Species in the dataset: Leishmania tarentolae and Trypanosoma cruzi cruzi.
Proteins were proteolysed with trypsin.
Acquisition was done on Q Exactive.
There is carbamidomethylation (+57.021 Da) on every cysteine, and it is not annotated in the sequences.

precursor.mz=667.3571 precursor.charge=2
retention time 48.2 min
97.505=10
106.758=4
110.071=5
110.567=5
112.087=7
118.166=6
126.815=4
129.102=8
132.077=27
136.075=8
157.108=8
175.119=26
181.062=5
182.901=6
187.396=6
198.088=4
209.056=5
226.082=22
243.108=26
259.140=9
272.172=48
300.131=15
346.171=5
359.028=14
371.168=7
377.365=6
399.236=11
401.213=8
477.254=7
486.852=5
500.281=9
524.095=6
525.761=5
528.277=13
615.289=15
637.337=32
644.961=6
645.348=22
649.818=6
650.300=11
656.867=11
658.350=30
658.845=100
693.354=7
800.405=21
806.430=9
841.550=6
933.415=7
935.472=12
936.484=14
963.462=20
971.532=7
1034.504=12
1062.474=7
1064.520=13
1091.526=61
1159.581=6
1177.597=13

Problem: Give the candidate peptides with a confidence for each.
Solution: RLEELGATTSTR
Chance of being right: 99%
Other contenders: none in contention

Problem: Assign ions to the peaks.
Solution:
112.09,Imm-R-NH3
157.11,y1-H2O
175.12,y1
259.14,y2-NH3
346.17,y3-NH3
399.24,b3
477.25,b9-H2O++
500.28,a4
528.28,b4
658.35,p-H2O++
658.85,p-NH3++
693.35,y7
806.43,y8
935.47,y9
971.53,b9
1064.52,y10
1159.58,b11
1177.60,y11

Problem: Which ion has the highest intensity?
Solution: m/z 658.845: p-NH3++, the whole peptide after loss of ammonia.

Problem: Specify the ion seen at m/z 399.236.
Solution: m/z 399.236: b3, the first 3 residues (RLE), charge 1+.

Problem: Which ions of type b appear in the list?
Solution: b3, b4, b9 and b11.

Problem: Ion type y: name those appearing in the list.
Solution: y1, y7, y8, y9, y10 and y11.